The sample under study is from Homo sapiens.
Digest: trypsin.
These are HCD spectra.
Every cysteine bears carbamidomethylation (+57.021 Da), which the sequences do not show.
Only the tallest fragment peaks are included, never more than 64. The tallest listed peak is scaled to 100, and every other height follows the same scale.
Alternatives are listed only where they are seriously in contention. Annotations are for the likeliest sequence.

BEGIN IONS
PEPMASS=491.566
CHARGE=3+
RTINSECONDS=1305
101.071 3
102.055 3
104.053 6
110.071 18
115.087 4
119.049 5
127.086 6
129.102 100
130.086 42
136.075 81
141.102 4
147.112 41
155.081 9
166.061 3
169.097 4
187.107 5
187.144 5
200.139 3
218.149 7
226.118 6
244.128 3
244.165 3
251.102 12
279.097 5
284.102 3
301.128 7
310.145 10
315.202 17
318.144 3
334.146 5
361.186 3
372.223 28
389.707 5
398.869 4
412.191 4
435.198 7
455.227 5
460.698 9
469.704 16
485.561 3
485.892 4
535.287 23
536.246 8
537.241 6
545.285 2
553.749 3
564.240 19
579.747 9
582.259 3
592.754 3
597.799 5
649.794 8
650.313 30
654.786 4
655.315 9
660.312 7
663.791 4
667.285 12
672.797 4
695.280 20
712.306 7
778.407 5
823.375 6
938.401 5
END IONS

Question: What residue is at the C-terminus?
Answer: Lysine [K].

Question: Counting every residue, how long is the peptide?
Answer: 12 residues.

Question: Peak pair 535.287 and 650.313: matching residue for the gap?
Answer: That is a gap of 115.026, so it matches aspartate (D) (residue mass 115.027).

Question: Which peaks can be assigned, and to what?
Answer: {"imm. E": 102.055, "imm. M": 104.053, "int GP-28": 127.086, "y1-18": 129.102, "y1-17": 130.086, "imm. Y": 136.075, "int PA-28": 141.102, "y1": 147.112, "int GP": 155.081, "int PA": 169.097, "y2-18": 200.139, "y2": 218.149, "int GPA": 226.118, "int KD": 244.128, "a2": 251.102, "b2": 279.097, "y3": 315.202, "int YGP": 318.144, "y4": 372.223, "y7^2": 389.707, "y10^3": 398.869, "b6^2": 412.191, "b3": 435.198, "y8^2": 455.227, "b7-18^2": 460.698, "b7^2": 469.704, "parent-18^3": 485.561, "parent-17^3": 485.892, "y5": 535.287, "a4": 536.246, "int REMK": 545.285, "b4": 564.240, "b9^2": 579.747, "y10^2": 597.799, "y6": 650.313, "b11-18^2": 654.786, "y11^2": 655.315, "b11^2": 663.791, "a5": 667.285, "b5": 695.280, "y7": 778.407, "b6": 823.375, "b7": 938.401}

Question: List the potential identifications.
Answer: YDREMKDYGPAK
Probability correct: 0.99